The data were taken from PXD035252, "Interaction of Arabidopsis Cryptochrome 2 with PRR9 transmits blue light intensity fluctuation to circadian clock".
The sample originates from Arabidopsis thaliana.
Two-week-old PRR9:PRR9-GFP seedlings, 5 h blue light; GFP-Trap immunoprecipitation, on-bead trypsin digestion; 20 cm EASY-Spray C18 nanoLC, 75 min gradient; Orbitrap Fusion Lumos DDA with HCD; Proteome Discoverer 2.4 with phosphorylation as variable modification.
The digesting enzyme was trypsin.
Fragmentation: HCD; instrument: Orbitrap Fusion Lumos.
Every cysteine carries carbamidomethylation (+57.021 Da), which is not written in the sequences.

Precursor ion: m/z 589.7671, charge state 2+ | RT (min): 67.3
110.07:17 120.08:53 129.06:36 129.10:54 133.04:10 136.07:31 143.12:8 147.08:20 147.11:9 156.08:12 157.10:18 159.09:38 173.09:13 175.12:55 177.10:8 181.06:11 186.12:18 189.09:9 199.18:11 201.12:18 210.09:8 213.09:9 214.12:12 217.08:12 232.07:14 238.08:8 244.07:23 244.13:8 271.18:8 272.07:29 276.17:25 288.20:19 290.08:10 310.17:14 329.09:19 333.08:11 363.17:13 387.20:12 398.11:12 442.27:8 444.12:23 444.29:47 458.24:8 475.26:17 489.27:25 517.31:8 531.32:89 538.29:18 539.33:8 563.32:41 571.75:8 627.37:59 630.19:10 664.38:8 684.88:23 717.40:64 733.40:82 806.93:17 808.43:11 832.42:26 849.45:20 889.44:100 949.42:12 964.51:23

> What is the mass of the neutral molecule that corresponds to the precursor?
With 1.00728 as the proton mass, (m/z − 1.00728) × 2 = 1177.520 Da.

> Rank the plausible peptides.
ECGDWSGVLR, 0.99

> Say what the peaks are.
133.04 is imm(C(cam)), 159.09 is imm(W), 175.12 is y1, 244.13 is internal-SGV, 271.18 is y2-17, 272.07 is b2-18, 288.20 is y2, 290.08 is b2, 329.09 is b3-18, 333.08 is internal-CGD, 444.12 is b4-18, 444.29 is y4, 531.32 is y5, 630.19 is b5-18, 717.40 is y6, 832.42 is y7, 889.44 is y8

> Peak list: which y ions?
y1, y2, y4, y5, y6, y7 and y8.

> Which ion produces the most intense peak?
What appears at m/z 889.44 is y8, namely the last 8 residues (GDWSGVLR), charge 1+.

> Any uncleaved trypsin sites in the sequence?
Missed sites: 0.

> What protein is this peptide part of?
Elongator complex protein 1 (ELP1, Q9FNA4), residues 1023 to 1032; number of other genes with the same peptide: 4.